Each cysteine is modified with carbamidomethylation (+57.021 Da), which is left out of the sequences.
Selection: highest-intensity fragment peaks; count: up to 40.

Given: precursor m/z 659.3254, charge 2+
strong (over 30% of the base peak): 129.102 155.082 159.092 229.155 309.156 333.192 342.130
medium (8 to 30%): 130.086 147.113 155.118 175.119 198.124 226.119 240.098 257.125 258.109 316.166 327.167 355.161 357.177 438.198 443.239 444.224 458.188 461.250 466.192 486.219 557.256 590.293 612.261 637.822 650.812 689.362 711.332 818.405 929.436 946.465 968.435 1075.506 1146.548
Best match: (carb)-KAEQEVEQWK
Probability: 99%
Other possibilities: none
Modifications: carbamylation on the N-terminus; Formula: C57H88N16O20; Monoisotopic mass: 1316.6361 Da; Explained intensity: 67%; Backbone bonds with an ion: 9 of 9; Protein match: Formin-like protein 1 (FMNL1, O95466); Residues: 999-1008; Protein's organism: Homo sapiens; Measured neutral mass: 1316.636 Da; Residues whose order the peaks leave open: none
Assigned peaks:
- y1, 147.113
- y2, 333.192
- y3, 461.250
- y4, 590.293
- y5, 689.362
- y6, 818.405
- y7, 946.465
- y8, 1075.506
- y9, 1146.548
- y1-H2O, 129.102
- y1-NH3, 130.086
- y2-NH3, 316.166
- y3-H2O, 443.239
- y3-NH3, 444.224
- y7-NH3, 929.436
- b2-NH3, 226.119
- b3-NH3, 355.161
- b5-NH3, 612.261
- b6-NH3, 711.332
- b8-NH3, 968.435
- prec-NH3++, 650.812
- internal EQ-H2O, 240.098
- internal EQ, 258.109
- internal QEV, 357.177
- internal AEQE, 458.188
- internal EQEV, 486.219
- W immonium, 159.092

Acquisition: The sample derives from Homo sapiens. Conditions of this sample: clinical group: histologically normal; time: adult; material: monocytes; extract: basic reversed-phase peptide fractionation; method: basic reversed-phase fractionation, LTQ Orbitrap Elite; fraction: 08. The protease used was trypsin. Precursors were fragmented using HCD.